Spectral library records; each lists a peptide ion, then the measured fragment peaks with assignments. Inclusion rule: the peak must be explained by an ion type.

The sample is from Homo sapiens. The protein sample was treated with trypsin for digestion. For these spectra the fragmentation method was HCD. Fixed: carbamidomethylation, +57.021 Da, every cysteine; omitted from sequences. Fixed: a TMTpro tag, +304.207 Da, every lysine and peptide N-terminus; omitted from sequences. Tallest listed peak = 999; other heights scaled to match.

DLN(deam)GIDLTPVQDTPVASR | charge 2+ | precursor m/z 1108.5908
picco 175.118: 289 y1
picco 305.213: 251 intact tag
picco 420.240: 490 b1
picco 529.307: 257 y5
picco 533.323: 200 b2
picco 630.354: 867 y6
picco 648.350: 818 b3
picco 933.483: 354 b6
picco 1046.568: 142 b7
picco 1069.559: 335 y10
picco 1099.582: 163 p-H2O++
picco 1147.615: 196 b8
picco 1170.604: 188 y11
picco 1283.689: 469 y12
picco 1568.821: 999 y15
picco 1683.847: 266 y16
picco 1796.931: 250 y17
Confidence in the match: 99%